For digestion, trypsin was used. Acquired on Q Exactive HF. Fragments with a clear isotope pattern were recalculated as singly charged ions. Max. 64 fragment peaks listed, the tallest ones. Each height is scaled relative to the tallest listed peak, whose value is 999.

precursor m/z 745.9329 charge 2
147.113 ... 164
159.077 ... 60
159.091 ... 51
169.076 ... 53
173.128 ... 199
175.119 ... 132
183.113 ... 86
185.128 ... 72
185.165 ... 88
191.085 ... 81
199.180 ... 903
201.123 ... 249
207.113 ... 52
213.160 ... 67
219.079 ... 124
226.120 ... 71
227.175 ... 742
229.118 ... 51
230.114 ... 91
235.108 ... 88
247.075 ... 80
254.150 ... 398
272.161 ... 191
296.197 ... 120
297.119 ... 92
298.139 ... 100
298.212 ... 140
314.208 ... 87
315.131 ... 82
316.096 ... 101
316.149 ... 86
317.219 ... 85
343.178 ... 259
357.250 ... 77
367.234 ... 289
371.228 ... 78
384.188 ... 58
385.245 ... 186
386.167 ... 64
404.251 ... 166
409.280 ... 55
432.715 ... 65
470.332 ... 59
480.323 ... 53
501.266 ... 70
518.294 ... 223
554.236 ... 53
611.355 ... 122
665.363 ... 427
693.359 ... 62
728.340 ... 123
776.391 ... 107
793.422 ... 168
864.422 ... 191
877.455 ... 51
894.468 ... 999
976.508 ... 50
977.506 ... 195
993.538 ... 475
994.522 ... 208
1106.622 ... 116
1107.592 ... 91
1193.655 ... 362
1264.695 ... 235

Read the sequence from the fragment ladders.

The neutral mass of the precursor (m/z 745.9329, 2+) is 1489.851 Da.

y series, C-terminal end first, starting from the mass of water plus a proton (19.018):
y1 147.113: +128.095 = K
y3 317.219: +170.106 = a gap that fits A + V, or G + L/I (order open)
y4 404.251: +87.032 = S
y5 518.294: +114.043 = N
y6 665.363: +147.069 = F
y7 793.422: +128.059 = Q
y8 894.468: +101.046 = T
y9 993.538: +99.070 = V
y10 1106.622: +113.084 = L/I
y11 1193.655: +87.033 = S
y12 1264.695: +71.040 = A
Interval from the last y ion to the full peptide (MH+): 226.16 = tentatively L/I + L/I

b ions read from the N-terminal end; the starting point is a proton (1.007):
b2 227.175: +226.168 = tentatively L/I + L/I
b3 298.212: +71.037 = A
b4 385.245: +87.033 = S

Reading, N- to C-terminus: (226.168 Da)ASLVTQFNS(170.106 Da)K (unresolved stretches are given as masses). L = Leu or Ile.

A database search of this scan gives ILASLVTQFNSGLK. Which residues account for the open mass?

226.168: IL, 226.168 by calculation
170.106: GL, 170.106 by calculation
Peptide mass: 1489.850 Da (calculated).

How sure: 99%
Peak identities: 147.113 y1, 159.077 internal-AS, 173.128 internal-SL-CO, 183.113 internal-SL-H2O, 185.128 internal-LA, 185.165 internal-LV-CO, 199.180 a2, 201.123 internal-SL, 213.160 internal-LV, 227.175 b2, 230.114 internal-TQ, 254.150 internal-LAS-H2O, 272.161 internal-LAS, 296.197 internal-LVT-H2O, 298.212 b3, 314.208 internal-LVT, 317.219 y3, 357.250 a4, 367.234 b4-H2O, 371.228 internal-ASLV, 385.245 b4, 404.251 y4, 480.323 b5-H2O, 501.266 y5-NH3, 518.294 y5, 665.363 y6, 776.391 y7-NH3, 793.422 y7, 894.468 y8, 976.508 y9-NH3, 993.538 y9, 1106.622 y10, 1193.655 y11, 1264.695 y12